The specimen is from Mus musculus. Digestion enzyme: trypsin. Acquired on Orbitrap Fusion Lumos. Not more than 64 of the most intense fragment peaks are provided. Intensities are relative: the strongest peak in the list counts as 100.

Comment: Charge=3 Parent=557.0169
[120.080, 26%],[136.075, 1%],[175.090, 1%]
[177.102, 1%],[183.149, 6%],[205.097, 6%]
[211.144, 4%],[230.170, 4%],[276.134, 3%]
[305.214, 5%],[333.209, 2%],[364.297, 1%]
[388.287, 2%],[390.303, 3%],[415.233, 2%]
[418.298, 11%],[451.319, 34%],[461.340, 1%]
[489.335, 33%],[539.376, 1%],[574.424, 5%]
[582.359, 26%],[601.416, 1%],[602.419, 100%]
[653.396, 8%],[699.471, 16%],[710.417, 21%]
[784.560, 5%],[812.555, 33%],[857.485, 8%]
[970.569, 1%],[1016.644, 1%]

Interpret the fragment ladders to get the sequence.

At charge 3+, a precursor m/z of 557.0169 gives a neutral mass of 1668.029 Da.

The y ions, taken from the C-terminus, build up from water plus a proton (19.018):
y1 451.319: +432.301 = K(+304.21)
y2 582.359: +131.040 = M
y3 653.396: +71.037 = A
y4 710.417: +57.021 = G
y5 857.485: +147.068 = F
y6 970.569: +113.084 = L/I
Spacing between the final y ion and MH+: 698.47 = an unread stretch

b ions, from the N-terminus, starting at a proton (1.007):
b1 418.298: +417.291 = L/I with the terminal +304.21
b2 489.335: +71.037 = A
b3 602.419: +113.084 = L/I
b4 699.471: +97.052 = P
b5 812.555: +113.084 = L/I
b7 1016.644: +204.089 = a gap that could be F + G
Difference between MH+ less water and the last b ion: 634.38 = an unread stretch

Peptide: [+304.2071]-LALPLFGAMK[+304.2071] | calculated mass: 1668.029 Da. The mass differences alone cannot distinguish L from I.

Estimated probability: 99%
Peak annotations: 120.080 (F immonium); 177.102 (internal FG-CO); 183.149 (internal LP-CO); 205.097 (internal FG); 211.144 (internal LP); 276.134 (internal FGA); 305.214 (whole tag); 390.303 (a1+); 415.233 (internal PLFG); 418.298 (b1+); 451.319 (y1+); 461.340 (a2+); 489.335 (b2+); 574.424 (a3+); 582.359 (y2+); 602.419 (b3+); 653.396 (y3+); 699.471 (b4+); 710.417 (y4+); 784.560 (a5+); 812.555 (b5+); 857.485 (y5+); 970.569 (y6+); 1016.644 (b7+)